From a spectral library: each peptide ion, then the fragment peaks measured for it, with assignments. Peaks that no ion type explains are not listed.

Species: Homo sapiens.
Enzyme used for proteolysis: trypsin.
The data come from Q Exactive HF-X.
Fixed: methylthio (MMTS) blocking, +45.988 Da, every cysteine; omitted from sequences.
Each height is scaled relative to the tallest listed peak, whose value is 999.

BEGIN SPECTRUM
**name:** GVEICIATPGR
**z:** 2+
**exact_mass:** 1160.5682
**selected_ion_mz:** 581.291
(102.055, 117) <imm. E>
(129.102, 518) <a2>
(157.097, 583) <b2>
(263.088, 90) <int(IC)>
(286.140, 555) <b3>
(312.165, 127) <y3-17>
(329.192, 295) <y3>
(430.241, 277) <y4>
(501.275, 554) <y5>
(614.362, 299) <y6>
(763.359, 999) <y7>
(876.444, 210) <y8>
(1005.487, 135) <y9>
END SPECTRUM
P(correct): 99%